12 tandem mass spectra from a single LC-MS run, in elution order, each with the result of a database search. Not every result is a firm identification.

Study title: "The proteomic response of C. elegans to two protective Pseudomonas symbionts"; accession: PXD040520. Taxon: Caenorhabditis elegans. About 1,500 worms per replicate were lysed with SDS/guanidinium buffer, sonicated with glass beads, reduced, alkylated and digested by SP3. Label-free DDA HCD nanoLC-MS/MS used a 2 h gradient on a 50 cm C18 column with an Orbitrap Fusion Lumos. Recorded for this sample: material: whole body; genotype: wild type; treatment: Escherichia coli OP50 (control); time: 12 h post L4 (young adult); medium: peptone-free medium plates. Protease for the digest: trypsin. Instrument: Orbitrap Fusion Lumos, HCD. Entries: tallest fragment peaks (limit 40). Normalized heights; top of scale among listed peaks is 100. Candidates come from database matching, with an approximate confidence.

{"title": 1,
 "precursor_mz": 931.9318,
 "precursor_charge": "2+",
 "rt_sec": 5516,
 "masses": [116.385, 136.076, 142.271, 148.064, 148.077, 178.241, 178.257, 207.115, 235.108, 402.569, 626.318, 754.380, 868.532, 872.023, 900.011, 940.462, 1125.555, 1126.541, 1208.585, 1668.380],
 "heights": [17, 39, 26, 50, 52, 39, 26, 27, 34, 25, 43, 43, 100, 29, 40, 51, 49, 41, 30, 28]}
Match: YAQNLM(ox)NAWQNTYTK selected as M+1 (0.90)
Annotation: 136.08 is Y immonium, 207.12 is a2, 235.11 is b2, 626.32 is y5, 754.38 is y6, 940.46 is y7, 1125.56 is y9, 1208.59 is y10-CH4SO

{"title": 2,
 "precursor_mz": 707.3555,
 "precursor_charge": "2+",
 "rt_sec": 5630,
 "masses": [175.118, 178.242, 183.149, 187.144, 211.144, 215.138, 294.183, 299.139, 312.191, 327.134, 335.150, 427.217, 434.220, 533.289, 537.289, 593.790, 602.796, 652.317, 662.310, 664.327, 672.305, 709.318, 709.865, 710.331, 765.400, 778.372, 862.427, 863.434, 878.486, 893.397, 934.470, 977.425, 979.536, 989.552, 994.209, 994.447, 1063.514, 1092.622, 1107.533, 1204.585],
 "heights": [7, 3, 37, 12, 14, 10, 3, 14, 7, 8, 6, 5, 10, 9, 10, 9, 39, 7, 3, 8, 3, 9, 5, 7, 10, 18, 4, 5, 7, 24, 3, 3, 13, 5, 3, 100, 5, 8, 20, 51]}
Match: VRYTPSGEANYR selected as M+1 (0.50) / anything else (0.50)
Annotation: 175.12 is y1, 709.32 is y6, 893.40 is y8, 977.43 is y9-NH3, 994.45 is y9

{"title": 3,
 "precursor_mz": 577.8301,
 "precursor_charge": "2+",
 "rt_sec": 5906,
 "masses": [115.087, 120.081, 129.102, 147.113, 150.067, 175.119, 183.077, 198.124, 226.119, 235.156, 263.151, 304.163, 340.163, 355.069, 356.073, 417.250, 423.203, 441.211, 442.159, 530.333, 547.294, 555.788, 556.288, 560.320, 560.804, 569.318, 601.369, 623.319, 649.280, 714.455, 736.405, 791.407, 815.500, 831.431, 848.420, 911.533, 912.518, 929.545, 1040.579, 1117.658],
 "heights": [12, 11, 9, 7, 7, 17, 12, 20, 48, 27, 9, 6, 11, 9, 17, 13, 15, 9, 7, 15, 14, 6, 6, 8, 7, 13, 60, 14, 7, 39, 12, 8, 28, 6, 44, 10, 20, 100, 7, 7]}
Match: (+26)-AQNTIALLER (0.85) / anything else (0.15)
Annotation: 175.12 is y1, 198.12 is a2, 226.12 is b2, 304.16 is y2, 340.16 is b3, 417.25 is y3, 423.20 is b4-H2O, 441.21 is b4, 530.33 is y4, 569.32 is parent-NH3^2, 601.37 is y5, 714.46 is y6, 815.50 is y7, 911.53 is y8-H2O, 912.52 is y8-NH3, 929.55 is y8, 1040.58 is y9-NH3

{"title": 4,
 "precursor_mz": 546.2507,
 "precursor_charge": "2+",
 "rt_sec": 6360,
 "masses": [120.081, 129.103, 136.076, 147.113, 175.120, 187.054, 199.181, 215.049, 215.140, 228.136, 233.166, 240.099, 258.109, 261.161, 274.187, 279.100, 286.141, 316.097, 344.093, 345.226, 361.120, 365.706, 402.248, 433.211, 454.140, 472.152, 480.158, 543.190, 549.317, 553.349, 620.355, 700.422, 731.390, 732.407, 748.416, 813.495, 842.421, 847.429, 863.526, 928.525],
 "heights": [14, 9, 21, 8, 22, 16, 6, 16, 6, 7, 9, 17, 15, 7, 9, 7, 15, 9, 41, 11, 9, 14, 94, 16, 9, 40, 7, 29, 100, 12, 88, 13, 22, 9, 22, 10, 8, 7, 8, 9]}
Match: C(pyrocam)AEQAFGAVR (0.75) / anything else (0.25)
Annotation: 120.08 is F immonium, 175.12 is y1, 187.05 is a2, 215.05 is b2, 228.14 is internal GAV, 240.10 is internal EQ-H2O, 258.11 is internal EQ, 274.19 is y2, 316.10 is a3, 344.09 is b3, 345.23 is y3, 402.25 is y4, 454.14 is b4-H2O, 472.15 is b4, 543.19 is b5, 549.32 is y5, 620.36 is y6, 731.39 is y7-NH3, 748.42 is y7

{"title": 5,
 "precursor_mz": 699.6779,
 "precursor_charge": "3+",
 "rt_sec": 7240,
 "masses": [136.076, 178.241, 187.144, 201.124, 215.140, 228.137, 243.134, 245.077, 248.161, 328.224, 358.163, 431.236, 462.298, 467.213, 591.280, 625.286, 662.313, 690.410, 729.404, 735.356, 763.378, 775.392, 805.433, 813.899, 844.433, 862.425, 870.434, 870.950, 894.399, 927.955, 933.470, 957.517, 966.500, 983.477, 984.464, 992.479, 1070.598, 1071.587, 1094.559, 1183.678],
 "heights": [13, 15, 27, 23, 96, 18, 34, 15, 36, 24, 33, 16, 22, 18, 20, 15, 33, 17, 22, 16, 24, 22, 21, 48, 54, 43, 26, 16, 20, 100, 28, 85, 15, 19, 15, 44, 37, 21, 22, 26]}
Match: IEDITANDLGEVDEVTITK + a sodium ion in place of a proton (+21.982 Da) (site open) (0.90)
Annotation: 201.12 is internal VT, 215.14 is a2, 243.13 is b2, 245.08 is internal ED, 248.16 is y2, 358.16 is b3, 462.30 is y4, 662.31 is y12-NH3^2, 690.41 is y6, 763.38 is y14^2, 805.43 is y7, 813.90 is y15^2, 870.43 is y16^2, 894.40 is b8, 927.96 is y17^2, 983.48 is y18-H2O^2, 992.48 is y18^2

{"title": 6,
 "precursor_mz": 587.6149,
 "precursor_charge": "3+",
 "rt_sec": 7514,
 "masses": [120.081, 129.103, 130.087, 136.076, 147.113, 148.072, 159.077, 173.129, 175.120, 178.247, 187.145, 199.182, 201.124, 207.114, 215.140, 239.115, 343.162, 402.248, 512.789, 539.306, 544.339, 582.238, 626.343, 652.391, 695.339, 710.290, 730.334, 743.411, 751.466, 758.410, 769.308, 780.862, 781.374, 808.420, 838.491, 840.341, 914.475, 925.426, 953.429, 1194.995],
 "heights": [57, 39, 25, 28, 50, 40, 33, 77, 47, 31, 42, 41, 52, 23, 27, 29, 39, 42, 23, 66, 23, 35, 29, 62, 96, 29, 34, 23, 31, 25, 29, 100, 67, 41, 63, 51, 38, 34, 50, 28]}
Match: SLTSDAGDAILGAYDAAK with a sodium ion in place of a proton (+21.982 Da) (unlocalised) (0.40) / anything else (0.60)
Annotation: 129.10 is y1-H2O, 130.09 is y1-NH3, 136.08 is Y immonium, 147.11 is y1, 173.13 is a2, 201.12 is b2, 695.34 is y7, 730.33 is y15^2, 769.31 is b8, 780.86 is y16^2, 808.42 is y8, 840.34 is b9, 925.43 is a10, 953.43 is b10

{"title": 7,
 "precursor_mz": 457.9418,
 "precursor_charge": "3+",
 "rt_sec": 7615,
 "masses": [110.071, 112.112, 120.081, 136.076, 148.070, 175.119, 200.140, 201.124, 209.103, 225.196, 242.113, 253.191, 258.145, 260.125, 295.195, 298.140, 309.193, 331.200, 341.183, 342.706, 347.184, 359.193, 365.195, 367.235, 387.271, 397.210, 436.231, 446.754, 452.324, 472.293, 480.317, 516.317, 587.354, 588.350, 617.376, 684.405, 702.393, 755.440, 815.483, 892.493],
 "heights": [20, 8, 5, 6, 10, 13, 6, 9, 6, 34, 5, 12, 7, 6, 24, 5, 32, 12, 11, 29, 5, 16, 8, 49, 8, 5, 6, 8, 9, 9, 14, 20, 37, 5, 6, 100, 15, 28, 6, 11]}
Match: (+26)-LINLHAPAEVLR (0.90)
Annotation: 110.07 is H immonium, 112.11 is a1, 175.12 is y1, 209.10 is internal HA, 225.20 is a2, 253.19 is b2, 298.14 is internal PAE, 309.19 is b5^2, 342.71 is y6^2, 365.20 is internal NLH, 367.24 is b3, 387.27 is y3, 397.21 is internal PAEV, 436.23 is internal NLHA, 446.75 is y8^2, 452.32 is a4, 480.32 is b4, 516.32 is y4, 587.35 is y5, 617.38 is b5, 684.41 is y6, 755.44 is y7, 892.49 is y8

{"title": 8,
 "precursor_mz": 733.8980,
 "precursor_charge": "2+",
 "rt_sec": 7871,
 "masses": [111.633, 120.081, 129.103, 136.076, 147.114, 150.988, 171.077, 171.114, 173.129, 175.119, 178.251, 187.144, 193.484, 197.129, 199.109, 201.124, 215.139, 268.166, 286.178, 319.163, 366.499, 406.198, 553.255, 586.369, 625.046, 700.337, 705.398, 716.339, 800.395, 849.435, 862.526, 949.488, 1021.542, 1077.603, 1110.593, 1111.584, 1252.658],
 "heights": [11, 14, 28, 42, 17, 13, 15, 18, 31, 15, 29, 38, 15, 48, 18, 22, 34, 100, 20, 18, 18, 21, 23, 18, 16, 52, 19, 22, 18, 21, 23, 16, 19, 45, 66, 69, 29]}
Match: ITAAPTLVFFSN(deam)GK (0.90)
Annotation: 120.08 is F immonium, 129.10 is y1-H2O, 147.11 is y1, 171.11 is internal PT-CO, 187.14 is a2, 197.13 is b2-H2O, 199.11 is internal PT, 215.14 is b2, 268.17 is b3-H2O, 286.18 is b3, 319.16 is y3, 406.20 is y4, 553.26 is y5, 700.34 is y6, 705.40 is internal PTLVFF, 1110.59 is y10, 1252.66 is y12

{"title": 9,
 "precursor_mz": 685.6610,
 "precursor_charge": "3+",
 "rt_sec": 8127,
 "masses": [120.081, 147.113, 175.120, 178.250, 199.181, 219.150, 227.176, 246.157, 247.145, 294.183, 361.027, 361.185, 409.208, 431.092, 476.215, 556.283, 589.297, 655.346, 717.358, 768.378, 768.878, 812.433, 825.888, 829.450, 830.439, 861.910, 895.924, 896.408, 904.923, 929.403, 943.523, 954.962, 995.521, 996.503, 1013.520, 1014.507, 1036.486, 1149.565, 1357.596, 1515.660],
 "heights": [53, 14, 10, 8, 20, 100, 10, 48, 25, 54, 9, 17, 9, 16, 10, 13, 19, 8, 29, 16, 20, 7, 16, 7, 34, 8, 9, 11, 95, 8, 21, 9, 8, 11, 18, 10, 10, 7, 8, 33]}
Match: FVSADGTQTIQETVFDFK with a sodium ion in place of a proton (+21.982 Da) (unlocalised) (0.40) / anything else (0.60)
Annotation: 120.08 is F immonium, 147.11 is y1, 219.15 is a2, 247.15 is b2, 294.18 is y2, 409.21 is y3, 556.28 is y4, 655.35 is y5, 768.38 is y13^2, 768.88 is y13^2 M+1, 825.89 is y14^2, 895.92 is y16-H2O^2, 896.41 is y16-NH3^2, 904.92 is y16^2

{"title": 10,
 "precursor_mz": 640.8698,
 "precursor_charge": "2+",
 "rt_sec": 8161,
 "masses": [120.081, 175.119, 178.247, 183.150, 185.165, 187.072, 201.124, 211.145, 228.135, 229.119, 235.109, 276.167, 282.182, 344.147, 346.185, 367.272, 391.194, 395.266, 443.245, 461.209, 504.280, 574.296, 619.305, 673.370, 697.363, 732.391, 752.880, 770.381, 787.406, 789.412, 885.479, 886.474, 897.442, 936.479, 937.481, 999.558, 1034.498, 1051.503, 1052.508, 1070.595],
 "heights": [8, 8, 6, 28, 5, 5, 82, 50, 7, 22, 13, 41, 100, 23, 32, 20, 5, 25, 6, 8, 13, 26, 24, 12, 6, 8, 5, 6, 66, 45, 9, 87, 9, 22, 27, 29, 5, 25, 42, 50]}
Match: (+26)-LAAIVNVIDGNR (0.85) / anything else (0.15)
Annotation: 175.12 is y1, 183.15 is a2, 201.12 is internal ID-CO, 211.15 is b2, 229.12 is internal ID, 282.18 is b3, 346.19 is y3, 367.27 is a4, 395.27 is b4, 461.21 is y4, 574.30 is y5, 673.37 is y6, 770.38 is y7-NH3, 787.41 is y7, 886.47 is y8, 999.56 is y9, 1070.60 is y10

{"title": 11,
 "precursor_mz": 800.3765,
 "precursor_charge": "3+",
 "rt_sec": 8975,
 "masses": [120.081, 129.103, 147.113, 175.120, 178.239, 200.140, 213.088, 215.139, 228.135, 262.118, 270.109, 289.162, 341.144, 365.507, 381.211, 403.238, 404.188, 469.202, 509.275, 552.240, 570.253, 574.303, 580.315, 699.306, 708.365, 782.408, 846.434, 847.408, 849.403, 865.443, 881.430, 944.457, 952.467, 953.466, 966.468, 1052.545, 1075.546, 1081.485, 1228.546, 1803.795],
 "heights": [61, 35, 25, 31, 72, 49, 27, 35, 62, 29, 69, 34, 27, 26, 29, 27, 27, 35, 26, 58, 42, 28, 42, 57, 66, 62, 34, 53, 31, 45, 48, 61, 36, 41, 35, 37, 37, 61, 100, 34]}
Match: (+26)-DAGAQTFNINIFDEEGAAQYAK (0.85) / anything else (0.15)
Annotation: 120.08 is F immonium, 129.10 is y1-H2O, 147.11 is y1, 200.14 is y2-H2O, 213.09 is b2, 228.14 is internal NI, 262.12 is internal FN, 270.11 is b3, 341.14 is b4, 381.21 is y3, 469.20 is b5, 509.28 is y4, 552.24 is b6-H2O, 570.25 is b6, 580.32 is y5, 699.31 is b7-H2O, 708.37 is y7, 944.46 is b9, 966.47 is y9, 1081.49 is y10, 1228.55 is y11

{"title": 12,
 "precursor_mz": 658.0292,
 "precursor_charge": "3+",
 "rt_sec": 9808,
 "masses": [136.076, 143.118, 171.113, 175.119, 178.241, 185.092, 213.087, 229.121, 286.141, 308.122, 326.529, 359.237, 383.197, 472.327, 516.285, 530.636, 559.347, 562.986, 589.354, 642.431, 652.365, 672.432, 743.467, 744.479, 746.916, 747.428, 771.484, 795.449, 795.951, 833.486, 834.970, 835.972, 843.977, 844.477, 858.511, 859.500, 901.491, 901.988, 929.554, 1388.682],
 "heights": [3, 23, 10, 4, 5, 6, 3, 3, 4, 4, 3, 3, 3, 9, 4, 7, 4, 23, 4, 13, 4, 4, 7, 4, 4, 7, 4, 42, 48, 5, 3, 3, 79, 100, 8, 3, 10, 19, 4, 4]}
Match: GIDPPSLDLLASEGILALR with a sodium ion in place of a proton (+21.982 Da); the site is not settled (0.90)
Annotation: 143.12 is a2, 171.11 is b2, 175.12 is y1, 185.09 is internal PS, 213.09 is internal DP, 229.12 is internal ID, 286.14 is b3, 359.24 is y3, 383.20 is b4, 472.33 is y4, 562.99 is y16^3, 642.43 is y6, 652.37 is parent-NH3^3, 746.92 is y14^2, 771.48 is y7, 795.45 is y15^2, 795.95 is y15^2 M+1, 834.97 is y16-H2O^2, 843.98 is y16^2, 844.48 is y16^2 M+1, 858.51 is y8, 901.49 is y17^2, 901.99 is y17^2 M+1, 929.55 is y9